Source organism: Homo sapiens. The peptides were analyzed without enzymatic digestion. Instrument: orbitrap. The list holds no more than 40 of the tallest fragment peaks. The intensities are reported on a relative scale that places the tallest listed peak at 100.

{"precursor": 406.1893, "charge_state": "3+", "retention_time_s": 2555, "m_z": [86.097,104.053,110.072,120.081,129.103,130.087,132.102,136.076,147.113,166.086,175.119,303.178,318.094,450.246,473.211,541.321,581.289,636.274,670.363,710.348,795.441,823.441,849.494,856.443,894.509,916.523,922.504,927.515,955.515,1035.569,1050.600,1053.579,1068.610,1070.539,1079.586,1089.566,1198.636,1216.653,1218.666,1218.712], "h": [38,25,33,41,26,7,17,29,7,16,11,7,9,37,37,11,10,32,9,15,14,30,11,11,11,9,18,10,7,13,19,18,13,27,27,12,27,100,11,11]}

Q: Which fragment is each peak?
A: y1 +R at 175.119; y2 +Q at 303.178; y3 +F at 450.246; y4 +M at 581.289; b4 at 473.211; b5 +Y at 636.274; immonium M at 104.053; immonium F at 120.081; immonium Y at 136.076

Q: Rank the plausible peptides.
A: NRSDYMFQR
Match confidence: 99%

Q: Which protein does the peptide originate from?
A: Glutathione synthetase (GSS, P48637), residues 124 to 132.

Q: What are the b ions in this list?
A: b4 and b5.